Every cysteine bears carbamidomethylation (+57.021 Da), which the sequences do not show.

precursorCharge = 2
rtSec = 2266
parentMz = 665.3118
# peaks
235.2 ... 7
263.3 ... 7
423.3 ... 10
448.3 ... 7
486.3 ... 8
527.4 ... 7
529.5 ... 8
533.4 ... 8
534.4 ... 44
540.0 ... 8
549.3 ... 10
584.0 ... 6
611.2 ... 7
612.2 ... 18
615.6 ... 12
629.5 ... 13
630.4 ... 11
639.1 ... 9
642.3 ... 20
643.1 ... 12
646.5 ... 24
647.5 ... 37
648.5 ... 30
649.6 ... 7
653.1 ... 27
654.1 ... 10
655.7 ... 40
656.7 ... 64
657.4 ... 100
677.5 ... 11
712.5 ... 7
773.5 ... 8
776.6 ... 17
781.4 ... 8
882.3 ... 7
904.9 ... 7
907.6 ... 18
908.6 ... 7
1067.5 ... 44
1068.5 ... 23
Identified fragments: 235.2 = a2 | 263.3 = b2 | 423.3 = b3 | 448.3 = y4 | 534.4 = y9²⁺ | 549.3 = y5 | 584.0 = y10²⁺ | 656.7 = precursor-H2O²⁺ | 677.5 = y6 | 776.6 = y7 | 781.4 = b6 | 882.3 = b7 | 907.6 = y8 | 908.6 = y8 iso1 | 1067.5 = y9
Rank 1: YVCMVQTSVDK [almost certain]
Molecular formula: C56H92N14O19S2; Mass error: -1.1 ppm; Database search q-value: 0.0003; Source protein: Contactin-4 (Cntn4, Q69Z26); Protein positions: 574-584; Species: Mus musculus

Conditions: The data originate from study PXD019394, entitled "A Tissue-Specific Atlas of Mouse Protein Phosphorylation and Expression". Origin (species): Mus musculus. Part of a tissue atlas of mouse protein expression and phosphorylation across nine tissues. These runs hold brain protein expression profiled by GeLC-MS, with 12 gel slices, and testis phosphoproteome profiled by SCX fractionation and IMAC enrichment, with 12 fractions each injected twice. Conditions of this sample: run type: fraction series; material: brain; extract: whole proteome, in-gel tryptic digest; fraction: 4. The protease used was trypsin. Fragment spectra were generated by CID and measured on LTQ Orbitrap. The fragment scans are low resolution (about ±0.5 m/z).